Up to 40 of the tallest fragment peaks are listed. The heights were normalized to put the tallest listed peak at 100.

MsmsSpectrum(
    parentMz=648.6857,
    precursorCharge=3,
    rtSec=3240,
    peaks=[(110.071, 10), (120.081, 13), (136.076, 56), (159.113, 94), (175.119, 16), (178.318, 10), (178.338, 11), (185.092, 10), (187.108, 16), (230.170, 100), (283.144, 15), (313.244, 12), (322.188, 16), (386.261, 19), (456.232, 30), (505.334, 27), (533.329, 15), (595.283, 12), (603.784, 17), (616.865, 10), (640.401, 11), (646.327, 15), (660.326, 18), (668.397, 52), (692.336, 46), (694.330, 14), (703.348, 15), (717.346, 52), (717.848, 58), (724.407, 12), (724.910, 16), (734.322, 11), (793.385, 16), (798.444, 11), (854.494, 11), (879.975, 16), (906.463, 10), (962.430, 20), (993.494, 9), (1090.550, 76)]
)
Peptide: SVYFK[TMT6plex]PSLTPSGEFR (confident, 99%)
Modifications: a TMT 6/10/11-plex tag on K5
Formula: C88[13C]4H139N20[15N]O25
Theoretical neutral mass: 1943.0356 Da
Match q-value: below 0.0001
Protein: Nuclear pore complex protein Nup153 (NUP153, P49790)
Observed mass: 1943.035 Da
Residues whose order the peaks leave open: S1-V2, Y3-F4, S11-E13
Assignments: 175.119 [y1 +R] | 322.188 [y2 +F] | 595.283 [y5 +SGE] | 692.336 [y6 +P] | 793.385 [y7 +T] | 906.463 [y8 +L] | 993.494 [y9 +S] | 1090.550 [y10 +P] | 724.407 [y11 2+ +K[TMT6plex]] | 187.108 [b2 +SV] | 854.494 [b5 +YFK[TMT6plex]] | 159.113 [a2] | 185.092 [int. PS] | 505.334 [int. FK[TMT6plex]] | 668.397 [int. YFK[TMT6plex]] | 120.081 [immonium F] | 136.076 [immonium Y] | 230.170 [cleaved tag] | 724.910 [y11 2+ isotope]

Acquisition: This one is from Homo sapiens. Experimental condition: material: cultured cells. Peptides were produced with trypsin as the protease. Measured on Orbitrap Fusion Lumos (HCD).